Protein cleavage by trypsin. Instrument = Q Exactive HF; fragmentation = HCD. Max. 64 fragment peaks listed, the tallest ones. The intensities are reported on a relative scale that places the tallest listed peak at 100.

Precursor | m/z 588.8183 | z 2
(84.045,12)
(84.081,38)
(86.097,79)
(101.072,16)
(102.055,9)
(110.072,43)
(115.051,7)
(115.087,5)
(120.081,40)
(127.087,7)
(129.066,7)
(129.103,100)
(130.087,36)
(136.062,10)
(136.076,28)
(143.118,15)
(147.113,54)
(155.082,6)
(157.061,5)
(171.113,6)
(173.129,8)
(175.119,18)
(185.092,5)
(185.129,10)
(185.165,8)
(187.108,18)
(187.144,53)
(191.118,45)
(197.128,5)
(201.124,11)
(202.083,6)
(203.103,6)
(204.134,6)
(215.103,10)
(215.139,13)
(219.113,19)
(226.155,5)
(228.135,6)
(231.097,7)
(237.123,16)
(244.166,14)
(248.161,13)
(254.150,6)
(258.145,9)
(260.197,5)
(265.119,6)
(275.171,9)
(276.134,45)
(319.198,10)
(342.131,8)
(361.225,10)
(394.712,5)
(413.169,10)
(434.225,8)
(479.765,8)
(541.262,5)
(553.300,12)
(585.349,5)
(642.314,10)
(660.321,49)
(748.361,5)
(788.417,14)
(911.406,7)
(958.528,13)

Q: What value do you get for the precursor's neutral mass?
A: Evaluating 2 × (m/z − 1.00728) gives 1175.622 Da.

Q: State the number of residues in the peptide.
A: Its length is 11 residues.

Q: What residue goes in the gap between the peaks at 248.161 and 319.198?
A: A gap of 71.037 fits alanine (A), residue mass 71.037.

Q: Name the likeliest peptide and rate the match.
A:
#1 AFGLKPEDATK (very strong)

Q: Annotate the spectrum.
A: immonium E-H2O (84.045) | immonium K-NH3 (84.081) | immonium L/I (86.097) | immonium E (102.055) | immonium F (120.081) | y1-H2O (129.103) | y1-NH3 (130.087) | internal GL-CO (143.118) | y1 (147.113) | internal GL (171.113) | a2 (191.118) | b2 (219.113) | internal KP (226.155) | y2 (248.161) | b3 (276.134) | y3 (319.198) | internal PED (342.131) | y7++ (394.712) | internal PEDA (413.169) | y4 (434.225) | y9++ (479.765) | y10++ (553.300) | y6-H2O (642.314) | y6 (660.321) | y7 (788.417) | y9 (958.528)

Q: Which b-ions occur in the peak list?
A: b2 and b3.